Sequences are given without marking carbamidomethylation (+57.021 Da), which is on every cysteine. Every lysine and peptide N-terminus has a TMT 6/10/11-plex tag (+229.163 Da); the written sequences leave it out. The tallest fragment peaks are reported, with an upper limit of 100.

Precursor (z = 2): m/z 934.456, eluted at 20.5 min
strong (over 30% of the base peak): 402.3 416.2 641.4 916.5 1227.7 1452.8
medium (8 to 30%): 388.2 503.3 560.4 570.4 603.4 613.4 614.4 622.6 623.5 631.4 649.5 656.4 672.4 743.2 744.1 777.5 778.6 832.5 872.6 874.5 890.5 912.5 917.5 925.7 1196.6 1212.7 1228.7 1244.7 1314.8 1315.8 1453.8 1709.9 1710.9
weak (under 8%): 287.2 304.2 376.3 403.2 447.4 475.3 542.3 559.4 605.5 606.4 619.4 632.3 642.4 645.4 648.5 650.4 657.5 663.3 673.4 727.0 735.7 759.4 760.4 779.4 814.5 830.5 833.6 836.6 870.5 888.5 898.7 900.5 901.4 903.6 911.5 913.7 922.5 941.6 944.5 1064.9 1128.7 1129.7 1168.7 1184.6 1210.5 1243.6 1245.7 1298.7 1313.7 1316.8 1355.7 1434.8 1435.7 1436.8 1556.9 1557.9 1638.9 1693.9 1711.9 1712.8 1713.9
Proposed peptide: GEPGAPGENGTP(+15.99)GQAGAR, 0.40; else GEPGAP(+15.99)GENGTPGQAGAR, 0.25
What each peak is, taking the likeliest candidate: y16 1452.8, y13 1227.7, b2 416.2, b5 641.4, y16 isotope 1453.8, a5 613.4, a2 388.2, y13 isotope 1228.7, y7 672.4, b11 1196.6, b4 570.4, precursor-H2O++ 925.7, b5-H2O 623.5, b7-H2O 777.5, y7 isotope 673.4, b17 1693.9, y10 944.5, y16++ 727.0, y16-NH3 1435.7, y14 1298.7, y15 1355.7, y9 830.5, b1 287.2, y6 559.4, y16-H2O 1434.8, b5 isotope 642.4, y16-NH3 isotope 1436.8

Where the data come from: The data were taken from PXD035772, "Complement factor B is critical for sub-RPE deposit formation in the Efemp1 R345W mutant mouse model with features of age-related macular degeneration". Sample from Mus musculus. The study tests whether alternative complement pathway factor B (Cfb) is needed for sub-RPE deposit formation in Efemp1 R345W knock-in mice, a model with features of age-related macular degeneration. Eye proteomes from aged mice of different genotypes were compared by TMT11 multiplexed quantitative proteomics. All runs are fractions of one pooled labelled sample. Digestion was done with trypsin. Instrument used: Orbitrap Fusion Lumos. Fragmentation used: CID. Fragment m/z values are accurate only to about 0.5.